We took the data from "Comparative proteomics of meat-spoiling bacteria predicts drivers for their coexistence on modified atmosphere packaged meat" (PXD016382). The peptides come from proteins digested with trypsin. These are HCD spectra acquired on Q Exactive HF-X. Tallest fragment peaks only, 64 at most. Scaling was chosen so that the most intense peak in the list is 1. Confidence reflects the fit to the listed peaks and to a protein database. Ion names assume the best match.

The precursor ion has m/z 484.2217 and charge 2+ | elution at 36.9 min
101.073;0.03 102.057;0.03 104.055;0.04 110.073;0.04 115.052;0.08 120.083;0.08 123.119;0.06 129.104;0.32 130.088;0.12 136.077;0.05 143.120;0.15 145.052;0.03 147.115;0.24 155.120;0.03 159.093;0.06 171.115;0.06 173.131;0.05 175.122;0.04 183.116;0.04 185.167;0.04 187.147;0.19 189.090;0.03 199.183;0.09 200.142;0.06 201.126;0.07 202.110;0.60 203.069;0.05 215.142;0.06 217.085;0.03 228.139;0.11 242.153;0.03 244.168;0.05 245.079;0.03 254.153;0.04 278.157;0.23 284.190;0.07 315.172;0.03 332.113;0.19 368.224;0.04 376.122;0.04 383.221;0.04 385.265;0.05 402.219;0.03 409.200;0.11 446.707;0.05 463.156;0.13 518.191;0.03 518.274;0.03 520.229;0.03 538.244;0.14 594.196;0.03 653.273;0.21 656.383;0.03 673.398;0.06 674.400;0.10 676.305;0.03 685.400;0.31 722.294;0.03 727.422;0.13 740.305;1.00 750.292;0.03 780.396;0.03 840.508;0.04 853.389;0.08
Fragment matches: y1 +K at 147.115, y2 +M at 278.157, y3 +M at 409.200, y4 +E at 538.244, y5 +D at 653.273, y6 +S at 740.305, y7 +L at 853.389, b2 +GG at 115.052, b3 +L at 228.139, b4 +S at 315.172, y1-H2O at 129.104, y1-NH3 at 130.088, y4-H2O at 520.229, y6-H2O at 722.294, y8-H2O++ at 446.707, a3 at 200.142, int(GL-CO) at 143.120, int(GL) at 171.115, int(LS-CO) at 173.131, int(LS-H2O) at 183.116, int(LS) at 201.126, int(SD) at 203.069, int(DE-CO) at 217.085, int(DE) at 245.079, int(SDE) at 332.113, int(DEM) at 376.122, int(SDEM) at 463.156, immonium E at 102.057, immonium M at 104.055
Putative peptide: GGLSDEMMK (prob. 0.99)
Share of listed intensity explained: 59%
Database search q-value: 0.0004
From protein: Ribosome assembly RNA-binding protein YhbY (yhbY, A0A2R8A1C4)
Observed mass: 966.429 Da